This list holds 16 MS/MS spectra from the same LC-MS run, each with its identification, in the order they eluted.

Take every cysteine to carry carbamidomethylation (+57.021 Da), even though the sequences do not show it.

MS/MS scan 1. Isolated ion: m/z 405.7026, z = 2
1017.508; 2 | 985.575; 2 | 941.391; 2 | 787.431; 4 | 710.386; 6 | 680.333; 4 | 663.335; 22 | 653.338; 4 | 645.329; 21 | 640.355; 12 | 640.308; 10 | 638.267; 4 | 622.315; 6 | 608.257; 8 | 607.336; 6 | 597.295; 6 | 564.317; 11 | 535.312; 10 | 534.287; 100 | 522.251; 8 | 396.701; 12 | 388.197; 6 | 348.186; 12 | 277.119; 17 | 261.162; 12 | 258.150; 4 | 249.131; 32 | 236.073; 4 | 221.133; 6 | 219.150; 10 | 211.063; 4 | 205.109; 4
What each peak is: 277.12 is b2 | 348.19 is y3 | 396.70 is parent-H2O(2+) | 534.29 is y5 | 645.33 is y6-H2O | 663.34 is y6
What it could be:
* FESVSNK (0.85)
Explained intensity: 50%

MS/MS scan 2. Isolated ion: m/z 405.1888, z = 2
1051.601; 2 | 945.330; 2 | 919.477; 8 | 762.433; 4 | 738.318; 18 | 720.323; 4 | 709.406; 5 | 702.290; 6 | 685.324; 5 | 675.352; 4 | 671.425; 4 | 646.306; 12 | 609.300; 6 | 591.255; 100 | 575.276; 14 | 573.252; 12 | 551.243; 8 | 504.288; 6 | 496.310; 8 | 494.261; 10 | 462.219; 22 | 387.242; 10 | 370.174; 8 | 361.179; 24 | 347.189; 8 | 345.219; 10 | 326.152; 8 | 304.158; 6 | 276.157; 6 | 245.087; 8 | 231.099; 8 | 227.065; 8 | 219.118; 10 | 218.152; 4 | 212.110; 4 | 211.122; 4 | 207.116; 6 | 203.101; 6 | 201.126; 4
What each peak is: 201.13 is y2-NH3 | 218.15 is y2 | 347.19 is y3 | 462.22 is y4 | 573.25 is y5-H2O | 591.26 is y5 | 720.32 is y6-H2O | 738.32 is y6
What it could be:
* AFEDEAK (0.99)
Explained intensity: 43%

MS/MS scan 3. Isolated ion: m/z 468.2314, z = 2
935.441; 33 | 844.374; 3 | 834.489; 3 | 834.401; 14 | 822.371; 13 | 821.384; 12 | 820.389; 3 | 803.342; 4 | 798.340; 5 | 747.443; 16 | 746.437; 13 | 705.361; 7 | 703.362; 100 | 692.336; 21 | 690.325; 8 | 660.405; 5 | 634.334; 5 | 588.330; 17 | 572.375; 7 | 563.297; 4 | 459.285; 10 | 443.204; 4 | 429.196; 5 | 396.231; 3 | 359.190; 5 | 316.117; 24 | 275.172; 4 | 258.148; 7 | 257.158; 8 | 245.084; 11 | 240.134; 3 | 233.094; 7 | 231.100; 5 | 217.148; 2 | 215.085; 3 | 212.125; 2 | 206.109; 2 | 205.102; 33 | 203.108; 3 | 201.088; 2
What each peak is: 201.09 is internal EA | 205.10 is a2 | 215.09 is b2-H2O | 233.09 is b2 | 257.16 is y2-H2O | 258.15 is y2-NH3 | 275.17 is y2 | 429.20 is internal DEAL | 459.29 is y4 | 588.33 is y5 | 703.36 is y6 | 834.40 is y7 | 935.44 is parent
What it could be:
* TMDEALQK (0.99)
Explained intensity: 56%

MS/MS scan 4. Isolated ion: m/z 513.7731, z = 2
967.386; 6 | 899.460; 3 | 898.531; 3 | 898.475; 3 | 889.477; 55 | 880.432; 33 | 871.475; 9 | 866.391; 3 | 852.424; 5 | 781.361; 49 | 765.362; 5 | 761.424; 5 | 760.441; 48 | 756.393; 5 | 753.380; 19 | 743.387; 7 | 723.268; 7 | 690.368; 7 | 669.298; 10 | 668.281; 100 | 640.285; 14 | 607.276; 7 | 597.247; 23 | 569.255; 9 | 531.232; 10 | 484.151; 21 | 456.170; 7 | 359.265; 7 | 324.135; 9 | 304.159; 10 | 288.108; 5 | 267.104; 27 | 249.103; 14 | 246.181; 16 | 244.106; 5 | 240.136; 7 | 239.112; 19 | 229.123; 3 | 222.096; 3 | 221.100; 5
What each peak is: 239.11 is a2 | 246.18 is y2 | 249.10 is b2-H2O | 267.10 is b2 | 324.14 is b3 | 359.27 is y3 | 597.25 is b5 | 640.29 is a6 | 668.28 is b6 | 760.44 is y7 | 781.36 is b7 | 871.48 is y8-H2O | 880.43 is b8 | 889.48 is y8
What it could be:
* HEGCLALVK (0.99)
Explained intensity: 70% | Organism: Oncorhynchus mykiss

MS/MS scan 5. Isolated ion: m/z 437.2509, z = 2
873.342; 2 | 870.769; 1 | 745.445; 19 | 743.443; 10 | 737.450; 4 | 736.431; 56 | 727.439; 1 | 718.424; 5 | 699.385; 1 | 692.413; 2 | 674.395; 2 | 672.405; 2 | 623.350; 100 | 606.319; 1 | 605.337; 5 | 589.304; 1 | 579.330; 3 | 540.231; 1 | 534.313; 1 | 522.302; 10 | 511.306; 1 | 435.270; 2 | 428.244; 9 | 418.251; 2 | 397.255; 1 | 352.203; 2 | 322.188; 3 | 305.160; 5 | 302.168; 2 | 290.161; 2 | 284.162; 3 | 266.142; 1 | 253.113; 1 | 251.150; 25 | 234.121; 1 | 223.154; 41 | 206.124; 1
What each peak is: 223.15 is a2 | 251.15 is b2 | 284.16 is internal LTS-H2O | 302.17 is internal LTS | 305.16 is y2-NH3 | 322.19 is y2 | 352.20 is b3 | 418.25 is y3-NH3 | 428.24 is parent-H2O(2+) | 435.27 is y3 | 522.30 is y4 | 534.31 is b5-H2O | 605.34 is y5-H2O | 606.32 is y5-NH3 | 623.35 is y5 | 699.39 is b6 | 718.42 is y6-H2O | 736.43 is y6
What it could be:
* HLTSLFR (0.99)
Explained intensity: 82%

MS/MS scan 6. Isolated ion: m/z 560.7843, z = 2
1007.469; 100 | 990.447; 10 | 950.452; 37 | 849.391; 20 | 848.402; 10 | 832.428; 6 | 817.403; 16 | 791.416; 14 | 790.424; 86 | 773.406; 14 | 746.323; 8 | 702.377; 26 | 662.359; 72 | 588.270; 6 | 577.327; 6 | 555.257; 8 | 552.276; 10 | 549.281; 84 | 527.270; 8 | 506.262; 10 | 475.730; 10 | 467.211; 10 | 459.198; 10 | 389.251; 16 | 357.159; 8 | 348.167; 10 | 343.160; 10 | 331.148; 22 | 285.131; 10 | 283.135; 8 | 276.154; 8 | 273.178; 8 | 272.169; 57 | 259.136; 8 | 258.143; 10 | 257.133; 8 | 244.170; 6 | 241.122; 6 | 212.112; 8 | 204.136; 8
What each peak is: 259.14 is y2-NH3 | 331.15 is b3 | 389.25 is y3 | 459.20 is b4 | 467.21 is y7-NH3(2+) | 475.73 is y7(2+) | 549.28 is y4 | 552.28 is parent-NH3(2+) | 555.26 is b5-NH3 | 662.36 is y5 | 773.41 is y6-NH3 | 790.42 is y6 | 950.45 is y7 | 990.45 is y8-NH3 | 1007.47 is y8
What it could be:
* LGCQICLTR (0.99)
Explained intensity: 63%

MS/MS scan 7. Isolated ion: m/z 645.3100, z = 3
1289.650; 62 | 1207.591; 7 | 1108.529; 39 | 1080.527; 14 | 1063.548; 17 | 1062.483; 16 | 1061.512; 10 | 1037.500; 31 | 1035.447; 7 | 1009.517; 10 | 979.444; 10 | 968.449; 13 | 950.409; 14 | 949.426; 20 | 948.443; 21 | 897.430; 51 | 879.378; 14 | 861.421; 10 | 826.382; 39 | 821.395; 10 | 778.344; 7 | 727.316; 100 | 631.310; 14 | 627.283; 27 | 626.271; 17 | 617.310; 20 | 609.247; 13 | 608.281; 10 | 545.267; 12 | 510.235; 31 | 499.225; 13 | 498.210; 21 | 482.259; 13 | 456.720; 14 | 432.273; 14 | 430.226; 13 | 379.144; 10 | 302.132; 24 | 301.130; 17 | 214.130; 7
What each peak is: 498.21 is y3 | 510.24 is b9-H2O(2+) | 609.25 is y4-NH3 | 626.27 is y4 | 727.32 is y5 | 821.40 is y14(2+) | 826.38 is y6 | 861.42 is b7-H2O | 897.43 is y7 | 948.44 is b8-H2O | 949.43 is b8-NH3 | 968.45 is y8 | 1037.50 is b9 | 1080.53 is a10 | 1108.53 is b10 | 1207.59 is b11
What it could be:
* EYRDLTTSAAVTQCYR (0.90)
Explained intensity: 54%

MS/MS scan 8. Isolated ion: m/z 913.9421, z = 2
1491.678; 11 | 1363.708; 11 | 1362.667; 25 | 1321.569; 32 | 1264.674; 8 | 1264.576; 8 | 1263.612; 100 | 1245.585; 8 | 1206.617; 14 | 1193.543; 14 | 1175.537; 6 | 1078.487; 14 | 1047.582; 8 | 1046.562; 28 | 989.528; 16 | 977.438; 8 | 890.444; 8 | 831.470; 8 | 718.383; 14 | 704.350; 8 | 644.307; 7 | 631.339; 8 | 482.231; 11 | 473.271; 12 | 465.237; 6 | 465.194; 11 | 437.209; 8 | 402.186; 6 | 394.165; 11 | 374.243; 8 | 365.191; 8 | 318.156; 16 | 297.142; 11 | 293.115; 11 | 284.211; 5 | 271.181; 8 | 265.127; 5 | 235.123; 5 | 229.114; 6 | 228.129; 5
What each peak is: 271.18 is y2-NH3 | 293.12 is internal YE | 465.19 is b4 | 718.38 is y7 | 831.47 is y8 | 989.53 is y10 | 1046.56 is y11 | 1245.59 is y13-H2O | 1263.61 is y13 | 1362.67 is y14
What it could be:
* ATYEVGCGGTLSGTGQIR (0.90)
Explained intensity: 44%

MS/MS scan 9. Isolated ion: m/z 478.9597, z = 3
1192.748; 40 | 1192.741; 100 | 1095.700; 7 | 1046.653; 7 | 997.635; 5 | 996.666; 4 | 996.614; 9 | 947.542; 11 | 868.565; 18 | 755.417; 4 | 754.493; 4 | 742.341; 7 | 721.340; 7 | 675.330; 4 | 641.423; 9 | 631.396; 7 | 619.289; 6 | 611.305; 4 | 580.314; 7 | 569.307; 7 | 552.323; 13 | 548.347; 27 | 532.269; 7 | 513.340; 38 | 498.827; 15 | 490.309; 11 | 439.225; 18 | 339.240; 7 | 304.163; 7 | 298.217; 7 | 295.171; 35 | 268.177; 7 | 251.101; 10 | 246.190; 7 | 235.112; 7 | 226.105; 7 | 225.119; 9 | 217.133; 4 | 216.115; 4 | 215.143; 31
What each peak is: 215.14 is a2 | 339.24 is internal LKP | 490.31 is y9-NH3(2+) | 513.34 is y5 | 548.35 is y10(2+) | 641.42 is y6 | 868.57 is y8 | 996.61 is y9 | 1095.70 is y10 | 1192.74 is y11
What it could be:
* ELPVQNLKPAVVK (0.99)
Explained intensity: 48%

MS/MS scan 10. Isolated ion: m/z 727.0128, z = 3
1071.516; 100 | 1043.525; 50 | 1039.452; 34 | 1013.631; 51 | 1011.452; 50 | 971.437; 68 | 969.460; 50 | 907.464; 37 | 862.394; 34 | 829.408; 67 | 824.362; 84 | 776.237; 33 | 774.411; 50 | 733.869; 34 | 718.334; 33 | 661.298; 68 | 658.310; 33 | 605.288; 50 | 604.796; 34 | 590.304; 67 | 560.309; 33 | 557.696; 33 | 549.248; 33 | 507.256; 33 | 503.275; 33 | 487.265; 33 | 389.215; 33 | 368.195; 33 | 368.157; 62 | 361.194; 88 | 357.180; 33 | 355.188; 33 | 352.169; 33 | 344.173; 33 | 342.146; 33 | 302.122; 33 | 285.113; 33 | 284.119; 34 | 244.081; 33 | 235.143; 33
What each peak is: 344.17 is y2-NH3 | 361.19 is y2 | 368.16 is internal FYG | 604.80 is b10(2+) | 661.30 is y5 | 824.36 is y6 | 829.41 is b7 | 971.44 is y7 | 1043.53 is a9 | 1071.52 is b9
What it could be:
* LESVERDLEHFYGQDWR (0.90)
Explained intensity: 37%

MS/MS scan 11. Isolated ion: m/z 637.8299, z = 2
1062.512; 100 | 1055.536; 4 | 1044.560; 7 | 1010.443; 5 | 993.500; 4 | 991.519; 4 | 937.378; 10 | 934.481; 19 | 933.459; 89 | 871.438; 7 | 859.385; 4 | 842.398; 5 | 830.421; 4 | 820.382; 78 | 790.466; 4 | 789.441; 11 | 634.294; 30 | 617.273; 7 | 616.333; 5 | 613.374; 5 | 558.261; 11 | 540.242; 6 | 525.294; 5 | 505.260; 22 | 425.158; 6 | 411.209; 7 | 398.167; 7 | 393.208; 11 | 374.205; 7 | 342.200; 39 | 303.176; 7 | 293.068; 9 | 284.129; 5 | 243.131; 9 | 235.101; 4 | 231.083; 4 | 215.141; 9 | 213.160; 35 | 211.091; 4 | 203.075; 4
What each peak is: 213.16 is b2 | 303.18 is y2 | 342.20 is b3 | 505.26 is y4 | 617.27 is y5-NH3 | 634.29 is y5 | 820.38 is y6 | 933.46 is y7 | 1062.51 is y8
What it could be:
* VIELWEMAQR (0.99)
Explained intensity: 67%

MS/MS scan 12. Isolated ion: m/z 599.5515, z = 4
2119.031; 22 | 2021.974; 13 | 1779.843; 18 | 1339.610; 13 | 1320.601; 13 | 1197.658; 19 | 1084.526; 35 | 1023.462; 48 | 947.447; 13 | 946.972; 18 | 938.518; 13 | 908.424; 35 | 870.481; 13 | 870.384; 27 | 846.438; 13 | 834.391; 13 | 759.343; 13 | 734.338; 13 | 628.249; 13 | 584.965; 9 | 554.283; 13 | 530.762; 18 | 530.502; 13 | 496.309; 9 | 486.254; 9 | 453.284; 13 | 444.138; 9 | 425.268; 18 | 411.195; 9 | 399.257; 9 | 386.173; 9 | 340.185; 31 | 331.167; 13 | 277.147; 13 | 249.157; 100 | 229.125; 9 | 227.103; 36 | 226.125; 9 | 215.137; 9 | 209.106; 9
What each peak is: 249.16 is a2 | 340.19 is internal LPE | 411.20 is y7(2+) | 486.25 is y4 | 908.42 is y8 | 946.97 is y17(2+) | 1023.46 is y9 | 1320.60 is y12-H2O | 1779.84 is y16 | 2021.97 is y18 | 2119.03 is y19
What it could be:
* YLPELLAEKDSLDSSFTHAMK (0.90)
Explained intensity: 43%

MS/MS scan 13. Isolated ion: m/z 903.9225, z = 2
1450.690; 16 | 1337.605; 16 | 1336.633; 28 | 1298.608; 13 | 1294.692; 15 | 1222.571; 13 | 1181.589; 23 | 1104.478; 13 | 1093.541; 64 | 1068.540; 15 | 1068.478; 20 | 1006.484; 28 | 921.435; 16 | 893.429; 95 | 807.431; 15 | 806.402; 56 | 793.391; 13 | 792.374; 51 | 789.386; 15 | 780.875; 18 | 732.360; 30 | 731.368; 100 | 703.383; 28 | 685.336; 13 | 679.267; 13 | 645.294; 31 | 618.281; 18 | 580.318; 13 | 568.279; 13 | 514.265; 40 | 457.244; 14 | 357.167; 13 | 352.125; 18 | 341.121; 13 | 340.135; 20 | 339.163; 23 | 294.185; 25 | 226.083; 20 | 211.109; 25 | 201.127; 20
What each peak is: 211.11 is b2-H2O | 294.19 is y2 | 339.16 is b3-H2O | 457.24 is y3 | 514.27 is y4 | 645.29 is y5 | 780.88 is y13-H2O(2+) | 792.37 is y6 | 893.43 is y7 | 1093.54 is y9 | 1222.57 is y10 | 1336.63 is y11 | 1450.69 is y12
What it could be:
* EVQNNESITFMGYFK (0.99)
Explained intensity: 43%

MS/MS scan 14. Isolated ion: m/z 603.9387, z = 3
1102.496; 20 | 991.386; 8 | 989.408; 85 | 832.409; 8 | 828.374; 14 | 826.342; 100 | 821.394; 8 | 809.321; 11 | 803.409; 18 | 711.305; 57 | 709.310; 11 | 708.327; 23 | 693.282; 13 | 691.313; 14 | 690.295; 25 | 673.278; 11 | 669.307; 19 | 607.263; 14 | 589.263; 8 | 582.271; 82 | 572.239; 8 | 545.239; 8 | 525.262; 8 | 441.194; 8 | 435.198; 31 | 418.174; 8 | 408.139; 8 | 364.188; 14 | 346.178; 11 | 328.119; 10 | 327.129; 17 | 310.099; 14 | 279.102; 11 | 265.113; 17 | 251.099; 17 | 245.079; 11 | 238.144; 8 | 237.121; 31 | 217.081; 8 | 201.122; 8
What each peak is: 217.08 is internal DT | 237.12 is a2 | 245.08 is internal DE | 346.18 is b3-H2O | 364.19 is b3 | 408.14 is internal YDE | 418.17 is y3-NH3 | 435.20 is y3 | 582.27 is y4 | 589.26 is b5-H2O | 607.26 is b5 | 708.33 is b6 | 711.31 is y5 | 803.41 is b7-H2O | 809.32 is y6-NH3 | 821.39 is b7 | 826.34 is y6 | 989.41 is y7 | 1102.50 is y8
What it could be:
* TYVQDTIYDEFMER (0.99)
Explained intensity: 68%

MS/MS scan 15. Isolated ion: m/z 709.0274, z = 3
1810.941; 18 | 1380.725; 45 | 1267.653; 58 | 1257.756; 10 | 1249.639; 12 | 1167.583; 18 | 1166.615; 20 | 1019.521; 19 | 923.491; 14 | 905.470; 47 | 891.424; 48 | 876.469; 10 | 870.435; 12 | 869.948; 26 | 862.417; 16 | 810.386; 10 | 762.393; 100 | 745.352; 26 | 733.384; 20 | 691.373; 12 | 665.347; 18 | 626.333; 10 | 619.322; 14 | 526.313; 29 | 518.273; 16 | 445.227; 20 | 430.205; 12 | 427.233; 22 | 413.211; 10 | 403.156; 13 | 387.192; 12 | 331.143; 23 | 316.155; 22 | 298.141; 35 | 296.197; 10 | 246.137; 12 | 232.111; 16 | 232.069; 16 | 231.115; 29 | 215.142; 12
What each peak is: 215.14 is internal LT | 298.14 is b3-H2O | 316.16 is b3 | 331.14 is internal ACV | 387.19 is b4 | 518.27 is y5 | 665.35 is y6 | 745.35 is b7 | 762.39 is y7 | 869.95 is y15(2+) | 891.42 is y8 | 905.47 is y16(2+) | 1019.52 is y9 | 1166.62 is y10 | 1249.64 is y11-H2O | 1267.65 is y11 | 1380.73 is y12
What it could be:
* DSIACVVLTFKEPFGTQGR (0.99)
Explained intensity: 60%

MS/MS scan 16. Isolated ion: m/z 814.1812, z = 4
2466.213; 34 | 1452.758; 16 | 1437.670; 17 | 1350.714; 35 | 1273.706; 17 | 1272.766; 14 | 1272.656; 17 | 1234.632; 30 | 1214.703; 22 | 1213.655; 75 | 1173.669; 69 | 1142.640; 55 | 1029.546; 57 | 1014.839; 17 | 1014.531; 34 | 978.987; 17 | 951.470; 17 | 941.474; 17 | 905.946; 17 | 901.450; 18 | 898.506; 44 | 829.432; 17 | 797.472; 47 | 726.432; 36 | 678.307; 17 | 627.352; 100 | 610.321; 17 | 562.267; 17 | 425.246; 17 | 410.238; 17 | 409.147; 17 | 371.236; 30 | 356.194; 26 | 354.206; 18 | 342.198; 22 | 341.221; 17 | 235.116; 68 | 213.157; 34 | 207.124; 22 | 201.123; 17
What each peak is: 207.12 is internal PH-CO | 213.16 is b2 | 235.12 is internal PH | 342.20 is b3 | 354.21 is y3-NH3 | 371.24 is y3 | 425.25 is y4-NH3 | 610.32 is y6-NH3 | 627.35 is y6 | 726.43 is y7 | 797.47 is y8 | 898.51 is y9 | 1014.53 is y29(3+) | 1029.55 is y10 | 1142.64 is y11 | 1213.66 is y12 | 1350.71 is y13 | 2466.21 is y24
What it could be:
* LVELVPHPETLAGVMDTTHALMTAVGQAPVR (0.90)
Explained intensity: 62%

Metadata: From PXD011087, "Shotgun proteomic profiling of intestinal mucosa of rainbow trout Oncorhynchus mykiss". Source species: Oncorhynchus mykiss. Recorded for this sample: material: posterior intestinal mucosa; treatment: Yersinia ruckeri biotype 1 (CSF007-82) bath exposure; time: 3 days post exposure; extract: FASP tryptic digest. The protease here was trypsin. Acquisition was done on TripleTOF 5600.